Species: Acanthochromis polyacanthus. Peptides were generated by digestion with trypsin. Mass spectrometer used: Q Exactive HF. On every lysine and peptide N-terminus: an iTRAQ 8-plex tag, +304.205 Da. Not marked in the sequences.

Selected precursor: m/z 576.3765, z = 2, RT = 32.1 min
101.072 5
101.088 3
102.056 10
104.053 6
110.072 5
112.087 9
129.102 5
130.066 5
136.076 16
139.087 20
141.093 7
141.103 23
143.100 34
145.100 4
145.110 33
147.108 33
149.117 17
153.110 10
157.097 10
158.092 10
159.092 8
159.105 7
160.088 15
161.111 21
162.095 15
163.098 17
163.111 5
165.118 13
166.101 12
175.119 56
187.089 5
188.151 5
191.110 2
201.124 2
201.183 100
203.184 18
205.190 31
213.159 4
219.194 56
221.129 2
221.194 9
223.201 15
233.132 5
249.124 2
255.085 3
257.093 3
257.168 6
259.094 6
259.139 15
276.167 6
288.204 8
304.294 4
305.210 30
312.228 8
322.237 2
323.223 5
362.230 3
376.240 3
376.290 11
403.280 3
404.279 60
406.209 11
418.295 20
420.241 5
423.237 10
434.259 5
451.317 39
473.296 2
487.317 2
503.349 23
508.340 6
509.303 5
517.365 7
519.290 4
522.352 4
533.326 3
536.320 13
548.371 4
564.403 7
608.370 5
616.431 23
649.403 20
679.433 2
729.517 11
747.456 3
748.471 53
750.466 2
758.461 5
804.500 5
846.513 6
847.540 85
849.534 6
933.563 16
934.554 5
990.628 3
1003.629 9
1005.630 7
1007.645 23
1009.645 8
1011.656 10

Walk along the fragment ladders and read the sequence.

The precursor sits at m/z 576.3765 with charge 2+, so the neutral mass is 1150.738 Da.

y ladder (C-terminus first), start = water + proton (19.018):
y1 175.119: +156.101 = R
y2 276.167: +101.048 = T
y3 423.237: +147.070 = F
y4 536.320: +113.083 = L/I
y5 649.403: +113.083 = L/I
y6 748.471: +99.068 = V
Taking the last y ion from MH+ leaves 403.27 = V with the terminal +304.21

b ions: N-terminus first, starting mass one proton (1.007):
b1 404.279: +403.272 = V with the terminal +304.21
b2 503.349: +99.070 = V
b3 616.431: +113.082 = L/I
b4 729.517: +113.086 = L/I
Step from the last b ion to MH+ less water: 404.22 = a gap of unknown composition

For the matched peptide, VVILFTR, the calculated mass is 1150.738 Da. Caveat: nothing in these steps tells L from I.

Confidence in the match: near certain, 99%
Fragment assignments: 112.087 = imm R-NH3, 158.092 = y1-NH3, 175.119 = y1, 259.139 = y2-NH3, 276.167 = y2, 305.210 = tag ion, 376.290 = a1, 404.279 = b1, 406.209 = y3-NH3, 423.237 = y3, 503.349 = b2, 519.290 = y4-NH3, 536.320 = y4, 616.431 = b3, 649.403 = y5, 729.517 = b4, 748.471 = y6